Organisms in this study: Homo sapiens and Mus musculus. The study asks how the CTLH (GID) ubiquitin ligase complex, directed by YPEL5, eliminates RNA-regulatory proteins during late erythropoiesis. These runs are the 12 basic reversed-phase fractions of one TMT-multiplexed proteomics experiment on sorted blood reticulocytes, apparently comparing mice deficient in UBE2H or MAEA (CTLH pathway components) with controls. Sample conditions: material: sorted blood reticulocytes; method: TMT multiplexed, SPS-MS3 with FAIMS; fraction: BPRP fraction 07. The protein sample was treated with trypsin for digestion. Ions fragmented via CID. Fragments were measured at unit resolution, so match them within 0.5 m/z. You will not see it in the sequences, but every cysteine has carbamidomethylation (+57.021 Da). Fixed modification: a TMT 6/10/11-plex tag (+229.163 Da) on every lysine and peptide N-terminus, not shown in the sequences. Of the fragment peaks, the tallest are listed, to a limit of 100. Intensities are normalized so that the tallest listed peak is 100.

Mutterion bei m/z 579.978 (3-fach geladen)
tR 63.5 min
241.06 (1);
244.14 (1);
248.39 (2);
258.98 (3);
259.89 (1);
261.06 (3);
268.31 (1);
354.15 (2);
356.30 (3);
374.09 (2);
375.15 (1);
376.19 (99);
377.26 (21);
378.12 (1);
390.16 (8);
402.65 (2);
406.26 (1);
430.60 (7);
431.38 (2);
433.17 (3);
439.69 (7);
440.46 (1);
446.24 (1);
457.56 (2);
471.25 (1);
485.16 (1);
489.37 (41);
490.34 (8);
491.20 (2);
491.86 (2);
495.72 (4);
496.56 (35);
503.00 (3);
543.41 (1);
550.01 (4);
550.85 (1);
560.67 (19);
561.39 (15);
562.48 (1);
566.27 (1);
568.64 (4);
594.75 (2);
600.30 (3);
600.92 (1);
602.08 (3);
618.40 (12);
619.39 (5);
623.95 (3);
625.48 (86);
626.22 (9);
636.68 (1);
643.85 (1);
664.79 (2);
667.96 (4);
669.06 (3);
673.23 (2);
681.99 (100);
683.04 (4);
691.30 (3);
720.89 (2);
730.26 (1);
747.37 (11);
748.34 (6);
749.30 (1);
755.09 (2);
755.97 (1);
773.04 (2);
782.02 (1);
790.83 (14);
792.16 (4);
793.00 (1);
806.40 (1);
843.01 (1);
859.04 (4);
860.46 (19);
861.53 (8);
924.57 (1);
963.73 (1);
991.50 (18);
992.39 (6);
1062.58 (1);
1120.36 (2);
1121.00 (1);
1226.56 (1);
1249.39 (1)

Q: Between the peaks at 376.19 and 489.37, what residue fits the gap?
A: gap=113.18; residue=leucine or isoleucine (L/I); residue mass=113.08

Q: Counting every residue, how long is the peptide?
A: It contains 10 residues.

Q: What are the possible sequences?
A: CDEILMEEIK
Confidence: 0.99
Other candidates: none close

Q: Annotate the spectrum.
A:
mz,ion
376.19,y1
377.26,y1 M+1
390.16,b1
439.69,y5²⁺
489.37,y2
490.34,y2 M+1
496.56,y6²⁺ or b6²⁺
560.67,b7²⁺
600.30,y3-H2O
618.40,y3
619.39,y3 M+1
625.48,b8²⁺
681.99,b9²⁺
747.37,b4 or y4
860.46,b5
861.53,b5 M+1
991.50,b6 or y6

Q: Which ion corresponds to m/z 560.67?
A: The peak at m/z 560.67 is assigned to b7²⁺, which represents the first 7 residues (CDEILME), charge 2+.